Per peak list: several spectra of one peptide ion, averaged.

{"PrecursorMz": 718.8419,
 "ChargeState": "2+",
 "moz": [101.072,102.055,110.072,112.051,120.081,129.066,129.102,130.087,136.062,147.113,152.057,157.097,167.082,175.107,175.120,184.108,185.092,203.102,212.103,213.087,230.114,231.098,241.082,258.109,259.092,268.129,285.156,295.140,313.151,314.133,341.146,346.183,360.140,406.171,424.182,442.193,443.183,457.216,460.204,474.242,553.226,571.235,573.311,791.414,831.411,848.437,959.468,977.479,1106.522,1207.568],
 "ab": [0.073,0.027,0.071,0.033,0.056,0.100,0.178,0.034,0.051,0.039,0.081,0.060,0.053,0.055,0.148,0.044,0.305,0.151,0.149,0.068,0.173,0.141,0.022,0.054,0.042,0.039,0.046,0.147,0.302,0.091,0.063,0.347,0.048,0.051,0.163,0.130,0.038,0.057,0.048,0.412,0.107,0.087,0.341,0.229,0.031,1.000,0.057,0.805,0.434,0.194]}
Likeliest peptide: GATTEEGAFVQGNR (99%)
Modifications: none
Molecular formula: C59H93N19O23
Intensity explained: 82%
Bonds covered: 10 of 13
From protein: Antigen 43 (flu, P39180)
Position in protein: 667-680
Order taken from the database: G1-A2, A8-F9, G12-N13
Ion assignments: 175.120 = y1 | 346.183 = y3 | 474.242 = y4 | 573.311 = y5 | 791.414 = y7 | 848.437 = y8 | 977.479 = y9 | 1106.522 = y10 | 1207.568 = y11 | 129.066 = b2 | 230.114 = b3 | 460.204 = b5 | 457.216 = y4-NH3 | 831.411 = y8-NH3 | 959.468 = y9-H2O | 212.103 = b3-H2O | 313.151 = b4-H2O | 442.193 = b5-H2O | 571.235 = b6-H2O | 101.072 = a2 | 175.107 = int TT-CO | 185.092 = int TT-H2O | 203.102 = int TT | 213.087 = int TE-H2O | 231.098 = int TE | 241.082 = int EE-H2O | 258.109 = int EGA | 259.092 = int EE | 285.156 = int VQG | 360.140 = int TEE | 102.055 = immonium E | 120.081 = immonium F

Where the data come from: Biological source: Escherichia coli. Fragmentation type: HCD.